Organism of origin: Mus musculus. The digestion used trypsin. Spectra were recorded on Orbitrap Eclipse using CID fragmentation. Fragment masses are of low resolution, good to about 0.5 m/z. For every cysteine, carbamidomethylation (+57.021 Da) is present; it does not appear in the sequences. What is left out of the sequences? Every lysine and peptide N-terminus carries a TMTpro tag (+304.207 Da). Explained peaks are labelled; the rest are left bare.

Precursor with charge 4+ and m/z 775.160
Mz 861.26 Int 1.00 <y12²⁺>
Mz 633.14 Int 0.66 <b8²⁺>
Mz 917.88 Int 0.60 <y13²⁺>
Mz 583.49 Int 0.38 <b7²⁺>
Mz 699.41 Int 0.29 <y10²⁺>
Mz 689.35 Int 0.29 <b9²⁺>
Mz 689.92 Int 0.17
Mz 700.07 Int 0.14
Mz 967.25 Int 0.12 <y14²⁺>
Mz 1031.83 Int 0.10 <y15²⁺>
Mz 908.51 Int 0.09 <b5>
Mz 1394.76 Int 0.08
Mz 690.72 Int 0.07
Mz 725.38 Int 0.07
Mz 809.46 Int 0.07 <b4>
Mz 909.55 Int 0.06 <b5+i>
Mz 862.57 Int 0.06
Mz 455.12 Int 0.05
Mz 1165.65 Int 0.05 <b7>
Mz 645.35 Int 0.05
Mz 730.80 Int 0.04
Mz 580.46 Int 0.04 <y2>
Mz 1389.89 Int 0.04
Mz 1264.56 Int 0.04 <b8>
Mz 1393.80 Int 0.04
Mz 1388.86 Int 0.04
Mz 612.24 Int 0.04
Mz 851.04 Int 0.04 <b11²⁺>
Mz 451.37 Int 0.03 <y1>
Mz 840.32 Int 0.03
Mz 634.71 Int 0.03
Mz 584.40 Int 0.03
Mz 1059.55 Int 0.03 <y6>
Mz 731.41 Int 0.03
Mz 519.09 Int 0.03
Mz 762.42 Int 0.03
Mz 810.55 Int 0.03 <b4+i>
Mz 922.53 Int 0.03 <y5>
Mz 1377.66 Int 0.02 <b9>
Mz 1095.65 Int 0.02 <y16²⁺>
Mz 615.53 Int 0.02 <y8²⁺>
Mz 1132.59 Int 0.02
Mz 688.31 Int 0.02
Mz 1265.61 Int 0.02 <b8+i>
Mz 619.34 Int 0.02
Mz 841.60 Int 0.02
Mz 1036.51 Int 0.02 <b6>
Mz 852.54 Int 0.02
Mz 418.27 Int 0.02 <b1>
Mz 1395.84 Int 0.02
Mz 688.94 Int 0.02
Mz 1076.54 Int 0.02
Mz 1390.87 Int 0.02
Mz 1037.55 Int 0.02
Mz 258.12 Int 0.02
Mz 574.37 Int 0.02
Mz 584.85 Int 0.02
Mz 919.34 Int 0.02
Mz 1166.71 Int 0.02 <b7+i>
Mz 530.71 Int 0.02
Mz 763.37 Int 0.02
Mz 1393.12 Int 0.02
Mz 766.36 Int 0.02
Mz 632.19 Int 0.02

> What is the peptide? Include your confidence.
#1 LFDEVQEVIYCPAAVHNDLEK 99%